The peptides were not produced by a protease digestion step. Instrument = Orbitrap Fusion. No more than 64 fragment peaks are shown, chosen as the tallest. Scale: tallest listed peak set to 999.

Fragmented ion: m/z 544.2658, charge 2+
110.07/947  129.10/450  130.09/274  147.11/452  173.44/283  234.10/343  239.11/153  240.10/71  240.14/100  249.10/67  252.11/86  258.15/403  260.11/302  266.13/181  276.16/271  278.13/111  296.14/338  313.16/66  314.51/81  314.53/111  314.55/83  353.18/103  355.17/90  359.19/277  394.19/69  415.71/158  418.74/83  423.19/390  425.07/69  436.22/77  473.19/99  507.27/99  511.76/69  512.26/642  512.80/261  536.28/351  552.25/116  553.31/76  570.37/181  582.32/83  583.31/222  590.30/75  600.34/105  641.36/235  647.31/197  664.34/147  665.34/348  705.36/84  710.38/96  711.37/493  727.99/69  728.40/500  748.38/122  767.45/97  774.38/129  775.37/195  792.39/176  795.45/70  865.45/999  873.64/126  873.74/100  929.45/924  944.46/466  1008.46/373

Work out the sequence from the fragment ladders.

From precursor m/z 544.2658 and charge 2+, the neutral mass comes to 1086.517 Da.

y series read C-terminus first; origin at water plus a proton (19.018):
y1 147.11: +128.09 = K
y2 276.16: +129.05 = E
y3 423.19: +147.03 = M(+15.99)
y4 536.28: +113.09 = L/I
y5 664.34: +128.06 = Q
y6 792.39: +128.05 = Q
y7 929.45: +137.06 = H
The last y ion falls 158.07 short of MH+, which corresponds to a gap, perhaps A + S, or G + T

b ladder, starting at 1.007 for a proton, read from the N-terminus:
b(n) 296.14: +295.13 = an unresolved gap
b(n) 552.25: +256.11 = maybe Q + Q
b(n) 665.34: +113.09 = L/I
Delta (MH+ - H2O - last b): 404.17 = an unresolved gap

That gives {158.07}HQQLM[Oxidation]EK; these steps do not settle the rest. Read L as L or I.

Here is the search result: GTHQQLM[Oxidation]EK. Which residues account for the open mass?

158.07 = GT (calculated 158.069)
Total: 1086.513 Da calculated, 1086.517 Da from the precursor.

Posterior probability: 99%
Assignments:
110.07,imm(H)
129.10,y1-H2O
130.09,y1-NH3
147.11,y1
258.15,y2-H2O
276.16,y2
278.13,b3-H2O
296.14,b3
359.19,y3-CH4SO
394.19,int HQQ
423.19,y3
507.27,int HQQL
512.26,precursor-CH4SO++
536.28,y4
552.25,b5
600.34,y5-CH4SO
647.31,y5-NH3
664.34,y5
665.34,b6
728.40,y6-CH4SO
748.38,b7-CH4SO
774.38,y6-H2O
775.37,y6-NH3
792.39,y6
865.45,y7-CH4SO
929.45,y7